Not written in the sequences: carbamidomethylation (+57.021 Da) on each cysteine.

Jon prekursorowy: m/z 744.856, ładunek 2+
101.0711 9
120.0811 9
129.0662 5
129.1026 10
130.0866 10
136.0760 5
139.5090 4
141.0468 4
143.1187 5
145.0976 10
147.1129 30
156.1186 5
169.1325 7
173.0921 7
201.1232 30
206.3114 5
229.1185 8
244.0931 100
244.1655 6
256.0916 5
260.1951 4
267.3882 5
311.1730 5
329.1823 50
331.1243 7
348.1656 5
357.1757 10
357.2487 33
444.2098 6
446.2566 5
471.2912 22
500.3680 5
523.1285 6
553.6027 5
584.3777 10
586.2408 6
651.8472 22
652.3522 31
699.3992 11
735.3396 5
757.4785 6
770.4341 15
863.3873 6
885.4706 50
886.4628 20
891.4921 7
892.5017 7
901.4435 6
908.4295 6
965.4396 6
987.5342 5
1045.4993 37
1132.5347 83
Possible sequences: {"AGDISCN[Deamidated]ADINPLK": "near certain"}
Formula: C61H101N17O24S; Calculated mass: 1487.6926 Da; Cleavages seen: 12 of 13; Species: Homo sapiens
Fragment matches: 147.1129 is y1 | 260.1951 is y2 | 357.2487 is y3 | 471.2912 is y4 | 584.3777 is y5 | 699.3992 is y6 | 770.4341 is y7 | 885.4706 is y8 | 1045.4993 is y9 | 1132.5347 is y10 | 129.0662 is b2 | 244.0931 is b3 | 357.1757 is b4 | 444.2098 is b5 | 129.1026 is y1-H2O | 130.0866 is y1-NH3 | 101.0711 is a2 | 329.1823 is a4 | 201.1232 is IS internal | 229.1185 is DI internal

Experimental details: The sample was obtained from Homo sapiens. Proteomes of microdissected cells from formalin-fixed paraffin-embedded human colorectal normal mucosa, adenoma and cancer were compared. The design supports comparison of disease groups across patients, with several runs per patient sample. Recorded for this sample: material: colorectal tissue, microdissected cells (FFPE); clinical group: adenoma. Cleavage enzyme: trypsin. Spectra were acquired by HCD fragmentation.